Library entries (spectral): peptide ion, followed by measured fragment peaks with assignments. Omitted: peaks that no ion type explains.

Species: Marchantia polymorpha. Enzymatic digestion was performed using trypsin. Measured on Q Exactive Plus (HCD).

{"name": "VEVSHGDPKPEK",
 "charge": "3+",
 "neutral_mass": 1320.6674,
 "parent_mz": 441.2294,
 "data": [[102.055, 10, "Imm-E"], [110.071, 24, "Imm-H"], [129.102, 100, "y1-H2O"], [130.086, 13, "y1-NH3"], [147.112, 29, "y1"], [201.123, 51, "a2"], [225.098, 12, "SH internal"], [226.154, 29, "PK internal"], [227.102, 14, "PE internal"], [229.118, 32, "b2"], [290.676, 14, "y5-H2O^2"], [299.680, 76, "y5^2"], [310.114, 23, "HGD internal"], [373.207, 79, "y3"], [397.144, 21, "SHGD internal"], [454.234, 25, "y8^2"], [497.748, 25, "y9^2"], [501.301, 8, "y4"], [547.284, 23, "y10^2"], [598.355, 49, "y5"], [602.799, 12, "y11-H2O^2"], [611.806, 24, "y11^2"], [724.324, 33, "b7"], [770.406, 11, "y7"]]}
Assignment confidence: 99%

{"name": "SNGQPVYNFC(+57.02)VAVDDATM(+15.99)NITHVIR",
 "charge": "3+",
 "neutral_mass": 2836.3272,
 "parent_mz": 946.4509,
 "data": [[120.081, 11, "Imm-F"], [136.076, 37, "Imm-Y"], [169.133, 21, "PV-CO internal"], [175.119, 24, "y1"], [185.055, 10, "b2-NH3"], [186.087, 16, "GQ internal"], [197.128, 17, "PV internal"], [202.082, 57, "b2"], [259.103, 56, "b3"], [288.203, 16, "y2"], [369.151, 24, "b4-H2O"], [370.134, 26, "b4-NH3"], [387.161, 24, "b4"], [524.331, 14, "y4"], [625.377, 22, "y5"], [835.470, 16, "y7-NH3"], [1046.501, 17, "y18^2"], [1047.000, 24, "y18^2+i"], [1128.030, 25, "y19^2"], [1217.584, 14, "y21-NH3^2"], [1226.102, 49, "y21^2"], [1226.594, 100, "y21^2+i"], [1286.650, 12, "y11"], [1401.675, 17, "y12"], [1571.777, 13, "y14"]]}
Assignment confidence: 99%

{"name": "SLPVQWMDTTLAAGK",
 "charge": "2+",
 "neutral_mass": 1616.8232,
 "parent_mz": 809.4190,
 "data": [[101.071, 21, "Imm-Q"], [129.102, 20, "y1-H2O"], [147.112, 15, "y1"], [159.091, 28, "Imm-W"], [169.133, 90, "PV-CO internal"], [173.128, 55, "a2"], [197.128, 63, "PV internal"], [201.122, 21, "b2"], [204.134, 33, "y2"], [228.133, 16, "VQ internal"], [275.170, 26, "y3"], [298.175, 21, "b3"], [325.186, 100, "PVQ internal"], [346.207, 26, "y4"], [459.291, 9, "y5"], [511.265, 17, "PVQW internal"], [560.340, 10, "y6"], [602.293, 34, "y11-H2O^2"], [611.295, 9, "y11^2"], [661.390, 19, "y7"], [700.846, 11, "y13-NH3^2"], [709.359, 68, "y13^2"], [776.414, 33, "y8"], [907.452, 51, "y9"], [1093.531, 79, "y10"], [1204.570, 23, "y11-NH3"], [1221.589, 36, "y11"], [1320.654, 12, "y12"], [1417.705, 15, "y13"]]}
Assignment confidence: 99%